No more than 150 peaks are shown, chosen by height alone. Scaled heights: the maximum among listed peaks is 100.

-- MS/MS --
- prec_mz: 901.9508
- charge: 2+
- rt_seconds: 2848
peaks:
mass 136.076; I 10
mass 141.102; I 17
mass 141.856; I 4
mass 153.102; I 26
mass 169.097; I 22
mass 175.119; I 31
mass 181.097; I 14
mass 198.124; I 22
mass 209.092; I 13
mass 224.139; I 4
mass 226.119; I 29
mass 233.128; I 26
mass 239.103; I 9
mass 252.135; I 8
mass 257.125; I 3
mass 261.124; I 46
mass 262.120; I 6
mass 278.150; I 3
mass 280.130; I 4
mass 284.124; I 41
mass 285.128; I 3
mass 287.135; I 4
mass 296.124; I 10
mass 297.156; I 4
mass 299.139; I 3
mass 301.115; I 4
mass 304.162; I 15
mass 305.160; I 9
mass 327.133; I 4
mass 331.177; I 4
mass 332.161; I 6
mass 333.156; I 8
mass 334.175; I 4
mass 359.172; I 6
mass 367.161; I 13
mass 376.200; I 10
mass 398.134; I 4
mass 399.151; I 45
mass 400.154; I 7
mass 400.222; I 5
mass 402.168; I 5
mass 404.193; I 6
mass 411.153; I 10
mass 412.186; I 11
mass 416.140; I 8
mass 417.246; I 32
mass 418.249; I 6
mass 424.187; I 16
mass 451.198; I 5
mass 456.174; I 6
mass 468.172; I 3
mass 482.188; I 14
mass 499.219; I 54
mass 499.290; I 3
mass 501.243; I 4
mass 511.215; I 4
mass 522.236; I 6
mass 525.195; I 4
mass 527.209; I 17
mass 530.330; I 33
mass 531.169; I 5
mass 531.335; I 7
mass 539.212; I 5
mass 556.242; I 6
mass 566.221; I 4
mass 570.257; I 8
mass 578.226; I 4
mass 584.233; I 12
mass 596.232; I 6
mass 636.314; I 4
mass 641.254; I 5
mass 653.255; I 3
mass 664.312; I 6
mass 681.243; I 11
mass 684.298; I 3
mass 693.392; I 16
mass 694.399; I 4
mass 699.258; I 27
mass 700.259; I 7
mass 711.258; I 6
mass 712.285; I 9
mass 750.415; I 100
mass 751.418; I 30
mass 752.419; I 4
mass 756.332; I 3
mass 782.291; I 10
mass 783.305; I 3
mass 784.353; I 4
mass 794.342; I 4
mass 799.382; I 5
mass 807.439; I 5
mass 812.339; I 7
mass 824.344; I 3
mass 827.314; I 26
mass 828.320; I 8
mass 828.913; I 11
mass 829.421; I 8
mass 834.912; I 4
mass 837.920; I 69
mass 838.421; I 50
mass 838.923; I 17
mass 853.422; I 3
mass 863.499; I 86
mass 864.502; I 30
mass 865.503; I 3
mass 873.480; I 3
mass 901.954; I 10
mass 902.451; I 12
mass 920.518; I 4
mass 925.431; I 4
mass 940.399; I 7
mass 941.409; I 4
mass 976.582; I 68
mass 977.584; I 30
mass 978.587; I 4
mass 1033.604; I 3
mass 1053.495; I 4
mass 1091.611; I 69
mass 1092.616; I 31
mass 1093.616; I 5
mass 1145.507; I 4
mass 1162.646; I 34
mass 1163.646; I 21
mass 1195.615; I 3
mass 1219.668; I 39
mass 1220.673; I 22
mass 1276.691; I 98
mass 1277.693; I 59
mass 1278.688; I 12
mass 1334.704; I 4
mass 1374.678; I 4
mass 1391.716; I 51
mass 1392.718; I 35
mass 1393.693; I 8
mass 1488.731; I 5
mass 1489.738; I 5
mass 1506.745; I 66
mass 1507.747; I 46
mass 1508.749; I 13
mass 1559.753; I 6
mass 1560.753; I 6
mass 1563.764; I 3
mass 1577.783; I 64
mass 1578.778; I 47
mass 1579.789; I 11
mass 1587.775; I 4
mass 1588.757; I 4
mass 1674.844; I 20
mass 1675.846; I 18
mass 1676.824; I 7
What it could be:
#1 (+57.02)-APADDGGADILGYILER	about even, 55%
#2 none of these	about even, 45%
Assigned peaks:
136.076 immonium Y
141.102 internal PA-CO
169.097 internal PA
175.119 y1+
198.124 a2+
226.119 b2+
284.124 internal PAD
285.128 internal PAD isotope
287.135 y2-NH3+
297.156 b3+
301.115 internal DGGA
304.162 y2+
334.175 internal LGY
399.151 internal PADD
400.154 internal PADD isotope
400.222 y3-NH3+
412.186 b4+
417.246 y3+
418.249 y3+ isotope
456.174 internal PADDG
527.209 b5+
530.330 y4+
531.335 y4+ isotope
566.221 b6-H2O+
584.233 b6+
641.254 b7+
684.298 a8+
693.392 y5+
694.399 y5+ isotope
712.285 b8+
750.415 y6+
751.418 y6+ isotope
752.419 y6+ 2nd isotope
827.314 b9+
828.320 b9+ isotope
828.913 y16-H2O++
829.421 y16-H2O++ isotope
837.920 y16++
838.421 y16++ isotope
838.923 y16++ 2nd isotope
863.499 y7+
864.502 y7+ isotope
865.503 y7+ 2nd isotope
901.954 parent++
902.451 parent++ isotope
940.399 b10+
941.409 b10+ isotope
976.582 y8+
977.584 y8+ isotope
978.587 y8+ 2nd isotope
1091.611 y9+
1092.616 y9+ isotope
1093.616 y9+ 2nd isotope
1162.646 y10+
1163.646 y10+ isotope
1219.668 y11+
1220.673 y11+ isotope
1276.691 y12+
1277.693 y12+ isotope
1278.688 y12+ 2nd isotope
1374.678 y13-NH3+
1391.716 y13+
1392.718 y13+ isotope
1488.731 y14-H2O+
1489.738 y14-H2O+ isotope
1506.745 y14+
1507.747 y14+ isotope
1508.749 y14+ 2nd isotope
1560.753 y15-NH3+
1577.783 y15+
1578.778 y15+ isotope
1579.789 y15+ 2nd isotope
1674.844 y16+
1675.846 y16+ isotope

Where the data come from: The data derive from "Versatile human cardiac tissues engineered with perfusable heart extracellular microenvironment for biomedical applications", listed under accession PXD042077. Biological source: Sus scrofa domesticus. Sample details: material: decellularized heart extracellular matrix hydrogel. The digesting enzyme was trypsin. The spectra come from Q Exactive HF, and fragmentation was by HCD.